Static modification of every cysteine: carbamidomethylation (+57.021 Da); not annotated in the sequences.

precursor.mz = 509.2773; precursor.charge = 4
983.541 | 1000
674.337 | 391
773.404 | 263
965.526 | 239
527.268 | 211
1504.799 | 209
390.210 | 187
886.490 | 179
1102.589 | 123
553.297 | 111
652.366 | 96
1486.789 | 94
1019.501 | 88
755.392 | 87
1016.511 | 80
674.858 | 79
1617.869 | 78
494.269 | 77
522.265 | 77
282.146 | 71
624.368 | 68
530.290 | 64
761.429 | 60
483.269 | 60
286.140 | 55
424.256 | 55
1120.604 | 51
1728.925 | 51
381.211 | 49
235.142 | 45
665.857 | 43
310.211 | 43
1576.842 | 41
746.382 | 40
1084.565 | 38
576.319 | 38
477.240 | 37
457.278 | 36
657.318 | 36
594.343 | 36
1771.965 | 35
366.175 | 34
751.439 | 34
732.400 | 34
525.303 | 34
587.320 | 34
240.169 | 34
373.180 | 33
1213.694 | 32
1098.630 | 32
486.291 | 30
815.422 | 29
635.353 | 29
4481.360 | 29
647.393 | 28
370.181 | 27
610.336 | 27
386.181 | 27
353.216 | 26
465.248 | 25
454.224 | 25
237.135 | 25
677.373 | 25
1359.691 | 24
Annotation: 390.210 y3, 527.268 y4, 674.337 y5, 773.404 y6, 886.490 y7, 983.541 y8, 1120.604 y9, 610.336 y10^2+, 674.858 y11^2+, 483.269 y12^3+, 1504.799 y13, 1617.869 y14, 1771.965 y16, 530.290 b5, 587.320 b6, 815.422 b8, 373.180 y3-NH3, 657.318 y5-NH3, 755.392 y6-H2O, 965.526 y8-H2O, 1102.589 y9-H2O, 665.857 y11-H2O^2+, 1486.789 y13-H2O, 235.142 a2, 237.135 internal VH, 286.140 internal GVE, 310.211 internal PLV, 353.216 internal T(-h2o)LGV, 366.175 internal EVH, 386.181 internal FHT, 457.278 internal PLVF, 465.248 internal VEVH, 594.343 internal PLVFH
Match: YVAT(-h2o)LGVEVHPLVFHTNR
Match confidence: 80%

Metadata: Organism(s): Mus musculus. Sample conditions: treatment: proximity-dependent biotinylation of Lima1 interactors; extract: anti-biotin antibody enrichment of biotinylated peptides. Cleavage enzyme: trypsin. Instrument | timsTOF Pro. Multiply charged fragments may be listed at their singly charged m/z, since the data were charge-deconvoluted.